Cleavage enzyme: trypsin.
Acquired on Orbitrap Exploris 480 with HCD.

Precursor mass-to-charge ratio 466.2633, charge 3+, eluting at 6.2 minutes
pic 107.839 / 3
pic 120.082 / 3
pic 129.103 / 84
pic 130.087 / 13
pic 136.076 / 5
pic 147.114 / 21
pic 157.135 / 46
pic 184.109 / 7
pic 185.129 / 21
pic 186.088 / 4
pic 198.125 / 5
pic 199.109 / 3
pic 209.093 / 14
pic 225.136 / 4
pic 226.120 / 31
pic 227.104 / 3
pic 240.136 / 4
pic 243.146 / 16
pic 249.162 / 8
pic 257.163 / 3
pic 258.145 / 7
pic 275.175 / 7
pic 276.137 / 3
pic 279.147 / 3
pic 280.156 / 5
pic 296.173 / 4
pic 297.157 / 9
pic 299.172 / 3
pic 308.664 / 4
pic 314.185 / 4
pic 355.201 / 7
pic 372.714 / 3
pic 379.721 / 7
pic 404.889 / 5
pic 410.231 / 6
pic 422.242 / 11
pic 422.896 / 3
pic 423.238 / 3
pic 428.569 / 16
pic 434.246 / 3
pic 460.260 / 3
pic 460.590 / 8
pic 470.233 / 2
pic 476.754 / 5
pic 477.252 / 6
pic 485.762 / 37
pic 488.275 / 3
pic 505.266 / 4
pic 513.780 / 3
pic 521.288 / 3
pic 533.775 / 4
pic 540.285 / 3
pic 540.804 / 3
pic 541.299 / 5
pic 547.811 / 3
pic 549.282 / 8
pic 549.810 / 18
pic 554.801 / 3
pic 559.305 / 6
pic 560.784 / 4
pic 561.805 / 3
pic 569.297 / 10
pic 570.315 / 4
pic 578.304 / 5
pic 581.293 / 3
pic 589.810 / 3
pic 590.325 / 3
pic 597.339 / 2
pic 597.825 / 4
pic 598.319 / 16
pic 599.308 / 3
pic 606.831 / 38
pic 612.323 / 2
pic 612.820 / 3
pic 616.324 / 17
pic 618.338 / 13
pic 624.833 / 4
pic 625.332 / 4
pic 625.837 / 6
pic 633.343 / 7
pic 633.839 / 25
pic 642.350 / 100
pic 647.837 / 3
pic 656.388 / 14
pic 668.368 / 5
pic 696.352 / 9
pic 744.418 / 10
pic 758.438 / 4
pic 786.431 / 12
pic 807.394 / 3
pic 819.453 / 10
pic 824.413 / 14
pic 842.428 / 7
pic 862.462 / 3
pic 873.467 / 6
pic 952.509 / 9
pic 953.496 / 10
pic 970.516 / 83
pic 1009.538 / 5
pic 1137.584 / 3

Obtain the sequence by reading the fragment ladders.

The precursor has m/z 466.2633 and charge 3+, which gives a neutral mass of 1395.768 Da.

Here is the y series, read from the C-terminus and starting from water plus a proton (19.018):
y1 147.114: +128.096 = K
y2 275.175: +128.061 = Q
y3 422.242: +147.067 = F
y4 559.305: +137.063 = H
y5 616.324: +57.019 = G
y6 744.418: +128.094 = K
y7 873.467: +129.049 = E
y8 970.516: +97.049 = P
From the last y ion up to MH+: 426.26 = a gap, not read here

From the N-terminus, the b series, with one proton (1.007) as its origin:
b2 185.129: +184.122 = a gap that may be A + L/I (this step gives no order)
b3 299.172: +114.043 = N

From b 299.172, y 970.516 and the neutral mass: 128.09 = K

The steps fix [184.122 Da]NKPEKGHFQK, where a mass stands for residues that they leave open.

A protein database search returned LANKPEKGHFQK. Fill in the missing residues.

184.122: LA, 184.121 by calculation
Its calculated mass is 1395.762 Da, and the precursor gives 1395.768.

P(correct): 99%
Fragment ions: imm. F = 120.082, y1-H2O = 129.103, y1-NH3 = 130.087, y1 = 147.114, a2 = 157.135, b2 = 185.129, int(AN) = 186.088, int(PE-CO) = 199.109, int(PE-H2O) = 209.093, int(PE) = 227.104, int(NK) = 243.146, y2-H2O = 257.163, y2-NH3 = 258.145, y2 = 275.175, int(FQ) = 276.137, y4++ = 280.156, b3 = 299.172, y5++ = 308.664, int(ANK) = 314.185, int(KPE) = 355.201, y6++ = 372.714, y10+++ = 404.889, y3 = 422.242, y11+++ = 428.569, precursor-H2O+++ = 460.260, precursor-NH3+++ = 460.590, y8-H2O++ = 476.754, y8-NH3++ = 477.252, y8++ = 485.762, b9++ = 488.275, y9-H2O++ = 540.804, y9-NH3++ = 541.299, int(PEKGH) = 549.282, y9++ = 549.810, y4 = 559.305, b10++ = 561.805, y10-H2O++ = 597.825, y10-NH3++ = 598.319, y10++ = 606.831, y5 = 616.324, b11++ = 625.837, y11-H2O++ = 633.343, y11-NH3++ = 633.839, y11++ = 642.350, int(PEKGHF) = 696.352, y6 = 744.418, y7 = 873.467, y8-H2O = 952.509, y8-NH3 = 953.496, y8 = 970.516